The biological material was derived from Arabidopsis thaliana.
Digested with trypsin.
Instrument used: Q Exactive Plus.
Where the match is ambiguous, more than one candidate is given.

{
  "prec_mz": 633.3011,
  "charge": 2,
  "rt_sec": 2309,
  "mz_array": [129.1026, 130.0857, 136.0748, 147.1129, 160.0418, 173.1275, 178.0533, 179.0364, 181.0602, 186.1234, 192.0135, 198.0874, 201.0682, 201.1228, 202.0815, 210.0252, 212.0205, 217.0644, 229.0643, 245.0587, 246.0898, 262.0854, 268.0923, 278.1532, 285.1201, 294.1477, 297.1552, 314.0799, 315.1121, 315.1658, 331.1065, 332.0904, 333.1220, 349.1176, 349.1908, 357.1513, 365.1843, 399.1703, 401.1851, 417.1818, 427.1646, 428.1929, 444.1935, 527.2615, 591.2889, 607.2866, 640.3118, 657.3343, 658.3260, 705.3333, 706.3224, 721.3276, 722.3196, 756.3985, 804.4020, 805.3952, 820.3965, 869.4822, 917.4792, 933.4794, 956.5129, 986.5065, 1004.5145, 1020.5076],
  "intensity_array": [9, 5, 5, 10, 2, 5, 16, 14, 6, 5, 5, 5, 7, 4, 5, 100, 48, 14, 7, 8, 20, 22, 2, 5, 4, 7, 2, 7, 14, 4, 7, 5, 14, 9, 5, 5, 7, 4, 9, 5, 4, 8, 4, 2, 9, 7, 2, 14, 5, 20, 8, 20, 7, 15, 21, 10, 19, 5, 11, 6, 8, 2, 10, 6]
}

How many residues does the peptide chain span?
The peptide is 11 residues long.

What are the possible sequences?
M[Oxidation]NSLVNNQAMK
Probability: 85%
Close rivals: MNSLVNNQAM[Oxidation]K [15%]

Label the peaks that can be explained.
{"y1 +K": 147.1129, "y2 +M": 278.1532, "y3 +A": 349.1908, "y5 +NQ": 591.2889, "y6 +N": 705.3333, "y7 +V": 804.4020, "y8 +L": 917.4792, "y9 +S": 1004.5145, "b2 +M[Oxidation]N": 262.0854, "b3 +S": 349.1176, "y1-H2O": 129.1026, "y1-NH3": 130.0857, "y9-H2O": 986.5065, "b2-CH4SO": 198.0874, "b2-NH3": 245.0587, "b3-CH4SO": 285.1201, "b3-H2O": 331.1065, "b3-NH3": 332.0904, "b4-H2O": 444.1935, "NSL-H2O internal": 297.1552, "NSL internal": 315.1658, "NNQ internal": 357.1513}

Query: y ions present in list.
y1, y2, y3, y5, y6, y7, y8 and y9.

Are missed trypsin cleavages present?
No site was missed.

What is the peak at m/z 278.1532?
For m/z 278.1532, the assignment is y2: the last 2 residues (MK), charge 1+.